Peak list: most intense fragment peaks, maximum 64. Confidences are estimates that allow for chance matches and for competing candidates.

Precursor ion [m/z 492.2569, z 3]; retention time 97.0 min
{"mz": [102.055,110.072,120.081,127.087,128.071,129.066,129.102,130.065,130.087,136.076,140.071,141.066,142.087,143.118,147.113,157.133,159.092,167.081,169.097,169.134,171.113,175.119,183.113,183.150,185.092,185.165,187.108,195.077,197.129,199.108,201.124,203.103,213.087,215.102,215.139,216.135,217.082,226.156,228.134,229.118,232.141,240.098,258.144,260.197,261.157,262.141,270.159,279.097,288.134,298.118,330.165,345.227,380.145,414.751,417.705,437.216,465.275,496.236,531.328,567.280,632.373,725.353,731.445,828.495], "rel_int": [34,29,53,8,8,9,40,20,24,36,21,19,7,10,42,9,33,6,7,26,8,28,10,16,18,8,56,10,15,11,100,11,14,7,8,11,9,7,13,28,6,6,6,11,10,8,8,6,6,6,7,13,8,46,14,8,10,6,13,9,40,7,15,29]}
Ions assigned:
- y_1 +R, 175.12
- y_2 +G, 232.14
- y_3 +L, 345.23
- y_4 +K[Carboxymethyl], 531.33
- y_5 +T, 632.37
- y_6 +V, 731.45
- y_7 +P, 828.50
- y_7(2+), 414.75
- y_8(2+) +T, 465.28
- b_2-18, 213.09
- a_1, 102.06
- a_2, 203.10
- imm. W, 159.09
Putative peptide: ETEWTPVTK[Carboxymethyl]LGR
Match confidence: 0.75
Other contenders: other 0.25
Precursor neutral mass: 1473.749 Da

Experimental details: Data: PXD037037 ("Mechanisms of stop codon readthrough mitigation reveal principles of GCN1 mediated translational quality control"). Organisms in this study: Caenorhabditis elegans and Homo sapiens. The peptides come from proteins digested with trypsin. Instrument: Q Exactive HF; fragmentation: HCD.